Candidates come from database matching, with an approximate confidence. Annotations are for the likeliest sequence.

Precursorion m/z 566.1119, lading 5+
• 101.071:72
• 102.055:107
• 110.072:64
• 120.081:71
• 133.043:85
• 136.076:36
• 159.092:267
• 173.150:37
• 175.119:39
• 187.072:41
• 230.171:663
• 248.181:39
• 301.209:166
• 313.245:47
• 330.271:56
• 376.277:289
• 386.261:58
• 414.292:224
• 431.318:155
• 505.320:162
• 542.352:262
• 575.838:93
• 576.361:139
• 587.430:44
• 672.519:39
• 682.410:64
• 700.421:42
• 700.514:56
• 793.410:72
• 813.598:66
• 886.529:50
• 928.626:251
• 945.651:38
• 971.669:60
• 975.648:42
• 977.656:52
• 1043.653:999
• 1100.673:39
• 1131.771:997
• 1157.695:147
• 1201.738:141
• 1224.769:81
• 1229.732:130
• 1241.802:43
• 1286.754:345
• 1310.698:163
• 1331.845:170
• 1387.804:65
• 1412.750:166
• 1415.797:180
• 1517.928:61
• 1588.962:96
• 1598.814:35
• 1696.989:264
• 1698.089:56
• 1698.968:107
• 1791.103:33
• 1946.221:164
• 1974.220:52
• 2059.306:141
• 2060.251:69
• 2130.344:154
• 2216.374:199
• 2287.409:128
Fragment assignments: immonium E (102.055), immonium C(cam) (133.043), immonium W (159.092), intact tag (230.171), y1 (376.277), y2 (505.320), y6++ (575.838), y3 (576.361), b1 (587.430), a2 (672.519), b2 (700.514), y5 (793.410), b3 (813.598), b4 (928.626), b5 (1043.653), a6 (1201.738), b6 (1229.732), b7 (1286.754), y7 (1310.698), a8 (1387.804), b8 (1415.797)
Candidate: [+229.1629]-K[+229.1629]ILDDWGETC[+57.0215]K[+229.1629]GC[+57.0215]AEK[+229.1629]
Certainty: 99%
Competing matches: n/a
Theoretical neutral mass: 2825.5227 Da
Mass error: +0.1 ppm
Explained intensity: 47%
Bonds covered: 14 of 15
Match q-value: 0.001
Protein match: Mesencephalic astrocyte-derived neurotrophic factor (MANF, P55145)
Species: Homo sapiens
Precursor neutral mass: 2825.523 Da
Stretches of unproven order: G12-C13

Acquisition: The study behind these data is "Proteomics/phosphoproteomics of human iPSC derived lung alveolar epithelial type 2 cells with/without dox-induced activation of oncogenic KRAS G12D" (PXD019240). The biological source of the sample is Homo sapiens. enzyme=trypsin. Mass spectrometer used: Q Exactive HF-X. Processing: isotope clusters collapsed and converted to charge 1; other peaks left as measured.